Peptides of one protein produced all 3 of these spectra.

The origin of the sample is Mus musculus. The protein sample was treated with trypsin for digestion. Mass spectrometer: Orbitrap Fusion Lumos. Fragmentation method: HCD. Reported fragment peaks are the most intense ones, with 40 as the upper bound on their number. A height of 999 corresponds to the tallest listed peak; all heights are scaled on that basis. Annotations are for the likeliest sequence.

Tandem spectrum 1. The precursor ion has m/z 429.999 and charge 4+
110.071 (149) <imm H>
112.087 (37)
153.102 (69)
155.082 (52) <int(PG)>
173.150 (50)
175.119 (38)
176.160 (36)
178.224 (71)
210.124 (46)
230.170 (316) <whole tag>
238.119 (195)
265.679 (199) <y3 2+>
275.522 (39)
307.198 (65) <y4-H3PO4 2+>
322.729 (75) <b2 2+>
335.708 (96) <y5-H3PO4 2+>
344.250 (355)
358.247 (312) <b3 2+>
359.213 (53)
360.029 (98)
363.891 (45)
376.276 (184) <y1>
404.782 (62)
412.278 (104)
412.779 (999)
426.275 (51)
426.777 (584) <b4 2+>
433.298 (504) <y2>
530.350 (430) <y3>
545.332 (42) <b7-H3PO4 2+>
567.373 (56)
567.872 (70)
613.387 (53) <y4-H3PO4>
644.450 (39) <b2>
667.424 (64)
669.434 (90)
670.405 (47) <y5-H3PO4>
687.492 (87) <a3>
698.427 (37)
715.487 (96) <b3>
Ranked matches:
  (+229.16)-K(+229.16)GAHPGT(+79.97)PGK(+229.16) 99%

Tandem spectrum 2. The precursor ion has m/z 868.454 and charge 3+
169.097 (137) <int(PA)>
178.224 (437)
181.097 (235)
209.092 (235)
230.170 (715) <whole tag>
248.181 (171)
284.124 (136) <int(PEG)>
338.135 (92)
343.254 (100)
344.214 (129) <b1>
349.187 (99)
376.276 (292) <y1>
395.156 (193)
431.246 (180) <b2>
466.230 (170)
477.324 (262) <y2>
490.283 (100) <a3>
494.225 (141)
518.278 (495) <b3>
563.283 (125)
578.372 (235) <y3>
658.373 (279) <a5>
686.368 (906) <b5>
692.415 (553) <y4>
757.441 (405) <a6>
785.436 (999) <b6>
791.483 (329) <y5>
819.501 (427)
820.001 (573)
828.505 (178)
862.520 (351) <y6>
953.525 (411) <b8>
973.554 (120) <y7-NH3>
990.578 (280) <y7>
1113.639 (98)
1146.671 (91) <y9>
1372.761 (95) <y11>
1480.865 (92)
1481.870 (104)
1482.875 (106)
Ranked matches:
  (+229.16)-NSSPAVPAPT(+79.97)PEGVQAVNTTK(+229.16) 99%

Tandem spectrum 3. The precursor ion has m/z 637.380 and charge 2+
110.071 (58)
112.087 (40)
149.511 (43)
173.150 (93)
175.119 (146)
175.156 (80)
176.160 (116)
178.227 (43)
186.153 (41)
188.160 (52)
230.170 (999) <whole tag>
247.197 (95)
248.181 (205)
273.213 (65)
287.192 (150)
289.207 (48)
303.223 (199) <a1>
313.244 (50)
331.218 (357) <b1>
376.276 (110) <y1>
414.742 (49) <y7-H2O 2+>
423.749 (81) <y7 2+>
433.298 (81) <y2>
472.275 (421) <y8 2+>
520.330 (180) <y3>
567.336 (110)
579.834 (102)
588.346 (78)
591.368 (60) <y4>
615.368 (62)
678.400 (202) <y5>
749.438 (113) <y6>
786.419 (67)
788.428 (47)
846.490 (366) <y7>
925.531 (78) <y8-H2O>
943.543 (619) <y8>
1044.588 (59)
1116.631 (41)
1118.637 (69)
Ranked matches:
  (+229.16)-TPPASASGK(+229.16) 99%

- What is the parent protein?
  Treacle protein (Tcof1, O08784).

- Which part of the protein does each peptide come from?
  TPPASASGK (699-707), KGAHPGTPGK (797-806), NSSPAVPAPTPEGVQAVNTTK (851-871).

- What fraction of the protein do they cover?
  40 of 1320 residues covered (3%).